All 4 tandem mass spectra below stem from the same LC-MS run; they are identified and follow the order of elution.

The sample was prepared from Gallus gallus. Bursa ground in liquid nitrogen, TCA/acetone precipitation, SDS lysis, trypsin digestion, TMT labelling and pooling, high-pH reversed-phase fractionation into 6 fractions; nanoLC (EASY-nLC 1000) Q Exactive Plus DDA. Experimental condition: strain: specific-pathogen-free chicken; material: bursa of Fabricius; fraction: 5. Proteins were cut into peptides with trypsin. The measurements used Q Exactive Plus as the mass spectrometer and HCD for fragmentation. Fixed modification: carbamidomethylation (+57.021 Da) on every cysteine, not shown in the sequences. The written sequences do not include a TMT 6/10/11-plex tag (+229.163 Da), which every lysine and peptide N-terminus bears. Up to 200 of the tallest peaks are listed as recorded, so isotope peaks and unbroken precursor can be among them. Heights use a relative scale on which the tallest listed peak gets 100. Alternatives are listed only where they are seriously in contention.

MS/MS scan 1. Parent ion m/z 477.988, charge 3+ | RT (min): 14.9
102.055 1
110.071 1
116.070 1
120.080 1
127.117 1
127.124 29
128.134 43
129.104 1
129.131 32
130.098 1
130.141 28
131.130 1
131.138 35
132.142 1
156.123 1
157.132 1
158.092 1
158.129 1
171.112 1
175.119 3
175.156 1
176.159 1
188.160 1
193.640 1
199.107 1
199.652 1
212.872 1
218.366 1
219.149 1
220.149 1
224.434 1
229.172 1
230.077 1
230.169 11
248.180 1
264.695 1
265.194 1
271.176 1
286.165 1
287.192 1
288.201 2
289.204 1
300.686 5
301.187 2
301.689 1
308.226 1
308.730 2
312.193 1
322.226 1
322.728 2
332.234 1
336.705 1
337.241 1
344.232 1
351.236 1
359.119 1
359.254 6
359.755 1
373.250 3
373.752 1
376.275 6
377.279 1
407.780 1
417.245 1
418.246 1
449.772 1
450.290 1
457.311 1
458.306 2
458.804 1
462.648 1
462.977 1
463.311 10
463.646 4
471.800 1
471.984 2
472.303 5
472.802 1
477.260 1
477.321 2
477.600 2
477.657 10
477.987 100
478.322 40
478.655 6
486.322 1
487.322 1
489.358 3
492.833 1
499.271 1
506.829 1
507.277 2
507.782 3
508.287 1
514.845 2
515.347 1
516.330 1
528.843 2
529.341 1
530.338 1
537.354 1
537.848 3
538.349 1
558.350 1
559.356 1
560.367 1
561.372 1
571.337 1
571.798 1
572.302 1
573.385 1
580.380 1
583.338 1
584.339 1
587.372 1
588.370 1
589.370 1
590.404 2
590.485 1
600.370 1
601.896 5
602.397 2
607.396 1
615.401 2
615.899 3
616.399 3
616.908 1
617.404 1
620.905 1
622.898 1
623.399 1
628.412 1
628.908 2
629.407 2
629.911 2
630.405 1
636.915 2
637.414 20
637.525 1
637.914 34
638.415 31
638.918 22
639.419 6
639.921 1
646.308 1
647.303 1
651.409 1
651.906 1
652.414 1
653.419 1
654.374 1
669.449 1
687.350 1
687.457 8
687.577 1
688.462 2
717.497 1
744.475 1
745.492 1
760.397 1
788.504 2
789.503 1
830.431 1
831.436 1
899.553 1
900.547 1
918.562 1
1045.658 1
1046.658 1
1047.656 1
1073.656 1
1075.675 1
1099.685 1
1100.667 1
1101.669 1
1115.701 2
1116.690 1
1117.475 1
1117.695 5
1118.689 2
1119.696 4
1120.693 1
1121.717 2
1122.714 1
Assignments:
* 376.275 = y1
* 489.358 = y2
* 590.404 = y3
* 687.457 = y4
* 344.232 = y4^2+
* 788.504 = y5
* 573.385 = y6^2+
* 287.192 = b1
* 322.728 = b2^2+
* 745.492 = b3
* 373.250 = b3^2+
* 472.303 = b5^2+
* 528.843 = b6^2+
* 669.449 = y4-H2O
* 717.497 = a3
* 471.984 = precursor-H2O^3+
* 477.987 = precursor^3+
* 312.193 = int PTL
* 230.169 = intact tag
* 127.124 = tag reporter
* 128.134 = tag reporter
* 129.131 = tag reporter
* 130.141 = tag reporter
* 131.130 = tag reporter
* 131.138 = tag reporter
* 132.142 = tag reporter isotope
* 373.752 = b3^2+ isotope
* 377.279 = y1 isotope
* 472.802 = b5^2+ isotope
* 478.322 = precursor^3+ isotope
* 478.655 = precursor^3+ 2nd isotope
* 529.341 = b6^2+ isotope
* 688.462 = y4 isotope
* 789.503 = y5 isotope
Proposed peptide: GKTPTLK
Confidence: 0.99
Calculated monoisotopic mass: 1430.9429 Da; Cleavages seen: 6 of 6; Protein: DNA replication licensing factor MCM4 (MCM4, E1C2U4); Protein positions: 809-815; Precursor neutral mass: 1430.942 Da

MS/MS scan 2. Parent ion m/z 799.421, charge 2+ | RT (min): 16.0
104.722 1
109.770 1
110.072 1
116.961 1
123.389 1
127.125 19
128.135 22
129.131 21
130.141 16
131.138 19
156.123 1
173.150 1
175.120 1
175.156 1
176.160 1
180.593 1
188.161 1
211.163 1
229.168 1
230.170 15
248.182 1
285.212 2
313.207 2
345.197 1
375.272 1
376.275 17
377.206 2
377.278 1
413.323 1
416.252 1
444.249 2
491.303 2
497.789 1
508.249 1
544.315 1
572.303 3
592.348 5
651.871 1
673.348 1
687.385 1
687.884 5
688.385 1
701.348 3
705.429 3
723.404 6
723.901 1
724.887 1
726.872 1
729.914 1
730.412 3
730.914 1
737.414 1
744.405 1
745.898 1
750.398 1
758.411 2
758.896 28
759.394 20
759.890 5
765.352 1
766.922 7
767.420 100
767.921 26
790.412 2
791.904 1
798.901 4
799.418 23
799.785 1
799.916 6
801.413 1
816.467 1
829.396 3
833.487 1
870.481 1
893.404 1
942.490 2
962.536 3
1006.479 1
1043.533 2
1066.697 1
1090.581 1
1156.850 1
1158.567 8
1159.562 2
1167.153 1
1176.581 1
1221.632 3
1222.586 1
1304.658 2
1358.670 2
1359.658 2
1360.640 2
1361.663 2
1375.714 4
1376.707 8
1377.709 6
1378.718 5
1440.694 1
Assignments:
* 376.275 = y1
* 491.303 = y2
* 592.348 = y3
* 705.429 = y4
* 833.487 = y5
* 962.536 = y6
* 1090.581 = y7
* 1221.632 = y8
* 377.206 = b1
* 508.249 = b2
* 765.352 = b4
* 893.404 = b5
* 1006.479 = b6
* 816.467 = y5-NH3
* 444.249 = b2-CH4SO
* 572.303 = b3-CH4SO
* 701.348 = b4-CH4SO
* 942.490 = b6-CH4SO
* 1043.533 = b7-CH4SO
* 1158.567 = b8-CH4SO
* 767.420 = precursor-CH4SO^2+
* 790.412 = precursor-H2O^2+
* 799.418 = precursor^2+
* 230.170 = intact tag
* 127.125 = tag reporter
* 128.135 = tag reporter
* 129.131 = tag reporter
* 130.141 = tag reporter
* 131.138 = tag reporter
* 377.278 = y1 isotope
* 767.921 = precursor-CH4SO^2+ isotope
* 799.916 = precursor^2+ isotope
* 1159.562 = b8-CH4SO isotope
Proposed peptide: M[Oxidation]MQEQITDK
Confidence: 0.99
Calculated monoisotopic mass: 1596.8257 Da; Cleavages seen: 8 of 8; Protein: Pre-mRNA-splicing factor CWC22 homolog (CWC22, Q5ZKA3); Protein positions: 147-155; Precursor neutral mass: 1596.827 Da

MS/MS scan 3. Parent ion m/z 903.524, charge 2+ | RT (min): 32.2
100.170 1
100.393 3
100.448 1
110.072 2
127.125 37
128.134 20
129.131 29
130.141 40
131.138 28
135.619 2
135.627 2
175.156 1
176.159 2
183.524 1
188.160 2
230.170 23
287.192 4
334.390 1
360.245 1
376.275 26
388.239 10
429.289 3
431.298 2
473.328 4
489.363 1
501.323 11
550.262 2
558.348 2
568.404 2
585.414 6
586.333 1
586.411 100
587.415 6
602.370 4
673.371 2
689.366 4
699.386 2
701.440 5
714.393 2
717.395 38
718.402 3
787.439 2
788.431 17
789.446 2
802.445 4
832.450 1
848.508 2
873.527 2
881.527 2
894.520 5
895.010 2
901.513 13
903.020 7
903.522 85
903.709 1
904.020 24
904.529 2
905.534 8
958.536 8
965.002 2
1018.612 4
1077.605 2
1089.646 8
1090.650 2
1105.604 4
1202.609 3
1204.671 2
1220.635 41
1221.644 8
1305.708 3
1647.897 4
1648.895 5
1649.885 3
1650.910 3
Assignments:
* 376.275 = y1
* 489.363 = y2
* 586.411 = y3
* 701.440 = y4
* 848.508 = y5
* 905.534 = y6
* 1018.612 = y7
* 1089.646 = y8
* 1204.671 = y9
* 1305.708 = y10
* 287.192 = b1
* 388.239 = b2
* 501.323 = b3
* 602.370 = b4
* 717.395 = b5
* 788.431 = b6
* 901.513 = b7
* 958.536 = b8
* 1105.604 = b9
* 1220.635 = b10
* 568.404 = y3-H2O
* 699.386 = b5-H2O
* 1202.609 = b10-H2O
* 360.245 = a2
* 473.328 = a3
* 873.527 = a7
* 1077.605 = a9
* 894.520 = precursor-H2O^2+
* 895.010 = precursor-NH3^2+
* 903.522 = precursor^2+
* 230.170 = intact tag
* 127.125 = tag reporter
* 128.134 = tag reporter
* 129.131 = tag reporter
* 130.141 = tag reporter
* 131.138 = tag reporter
* 587.415 = y3 isotope
* 718.402 = b5 isotope
* 904.020 = precursor^2+ isotope
* 904.529 = precursor^2+ 2nd isotope
* 1090.650 = y8 isotope
* 1221.644 = b10 isotope
Proposed peptide: GTITDALGFDPLK
Confidence: 0.99
Calculated monoisotopic mass: 1805.0340 Da; Cleavages seen: 12 of 12; Precursor neutral mass: 1805.033 Da

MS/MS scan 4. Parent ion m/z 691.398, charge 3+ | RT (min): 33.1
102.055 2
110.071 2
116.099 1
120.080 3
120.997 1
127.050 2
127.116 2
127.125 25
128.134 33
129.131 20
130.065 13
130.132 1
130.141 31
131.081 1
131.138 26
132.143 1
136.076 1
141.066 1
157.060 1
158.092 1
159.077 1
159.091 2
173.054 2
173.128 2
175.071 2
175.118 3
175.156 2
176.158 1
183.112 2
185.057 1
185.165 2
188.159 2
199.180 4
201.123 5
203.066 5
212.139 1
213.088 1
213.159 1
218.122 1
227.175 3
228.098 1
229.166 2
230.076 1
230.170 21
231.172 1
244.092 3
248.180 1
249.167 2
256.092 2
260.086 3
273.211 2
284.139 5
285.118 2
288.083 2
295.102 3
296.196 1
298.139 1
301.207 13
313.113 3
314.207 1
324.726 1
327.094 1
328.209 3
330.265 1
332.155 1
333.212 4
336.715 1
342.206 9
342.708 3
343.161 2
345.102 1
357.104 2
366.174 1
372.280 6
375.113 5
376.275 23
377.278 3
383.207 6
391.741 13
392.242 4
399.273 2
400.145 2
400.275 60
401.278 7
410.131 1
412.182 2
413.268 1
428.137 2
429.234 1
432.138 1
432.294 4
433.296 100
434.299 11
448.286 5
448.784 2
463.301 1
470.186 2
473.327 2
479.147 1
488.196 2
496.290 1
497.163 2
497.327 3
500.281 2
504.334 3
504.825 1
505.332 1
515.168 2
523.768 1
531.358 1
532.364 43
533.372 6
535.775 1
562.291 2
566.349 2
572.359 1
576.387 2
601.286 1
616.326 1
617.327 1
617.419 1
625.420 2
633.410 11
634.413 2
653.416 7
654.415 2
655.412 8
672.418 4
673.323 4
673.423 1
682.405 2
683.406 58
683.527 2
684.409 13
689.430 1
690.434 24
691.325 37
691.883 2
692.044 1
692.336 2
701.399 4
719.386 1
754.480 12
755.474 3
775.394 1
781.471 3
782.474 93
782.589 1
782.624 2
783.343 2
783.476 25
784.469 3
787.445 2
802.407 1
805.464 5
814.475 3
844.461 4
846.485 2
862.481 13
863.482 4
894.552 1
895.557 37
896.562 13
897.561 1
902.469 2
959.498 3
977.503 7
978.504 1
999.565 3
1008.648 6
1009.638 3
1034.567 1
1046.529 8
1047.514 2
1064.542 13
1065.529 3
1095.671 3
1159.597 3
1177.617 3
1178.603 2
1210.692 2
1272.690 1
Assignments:
* 376.275 = y1
* 433.296 = y2
* 532.364 = y3
* 633.410 = y4
* 805.464 = y6
* 862.481 = y7
* 977.503 = y8
* 1064.542 = y9
* 1177.617 = y10
* 301.207 = b1
* 400.275 = b2
* 497.327 = b3
* 683.406 = b4
* 782.474 = b5
* 895.557 = b6
* 1008.648 = b7
* 1095.671 = b8
* 1210.692 = b9
* 672.418 = y5-H2O
* 336.715 = y5-H2O^2+
* 787.445 = y6-H2O
* 959.498 = y8-H2O
* 1046.529 = y9-H2O
* 1047.514 = y9-NH3
* 523.768 = y9-H2O^2+
* 1272.690 = y11-H2O
* 273.211 = a1
* 372.280 = a2
* 655.412 = a4
* 754.480 = a5
* 131.081 = int GT-CO
* 141.066 = int GT-H2O
* 159.077 = int GT
* 173.054 = int DG
* 173.128 = int LS-CO
* 175.071 = int SD-CO
* 183.112 = int LS-H2O
* 185.165 = int VI-CO
* 199.180 = int IL-CO
* 201.123 = int LS
* 203.066 = int SD
* 213.159 = int VI
* 227.175 = int IL
* 230.076 = int GDG
* 260.086 = int SDG
* 284.139 = int PW
* 288.083 = int DGD
* 296.196 = int ILS-H2O
* 314.207 = int ILS
* 345.102 = int DGDG
* 375.113 = int SDGD
* 383.207 = int VPW
* 429.234 = int ILSD
* 496.290 = int PWVI
* 159.091 = immonium W
* 230.170 = intact tag
* 127.125 = tag reporter
* 128.134 = tag reporter
* 129.131 = tag reporter
* 130.132 = tag reporter
* 130.141 = tag reporter
* 131.138 = tag reporter
* 132.143 = tag reporter isotope
* 231.172 = intact tag isotope
* 377.278 = y1 isotope
* 401.278 = b2 isotope
* 434.299 = y2 isotope
* 533.372 = y3 isotope
* 634.413 = y4 isotope
* 673.423 = y5-H2O isotope
* 684.409 = b4 isotope
* 863.482 = y7 isotope
* 896.562 = b6 isotope
* 897.561 = b6 2nd isotope
* 978.504 = y8 isotope
Proposed peptide: AVPWVILSDGDGTVGK
Confidence: 0.99
Calculated monoisotopic mass: 2071.1719 Da; Cleavages seen: 14 of 15; Precursor neutral mass: 2071.172 Da
Another precursor seems to contribute: QTLELQGLINDLQK/3 at m/z 691.08, with y2 504.334, b3 572.359, y3 617.419, b4 701.399, y5 846.485, b7 999.565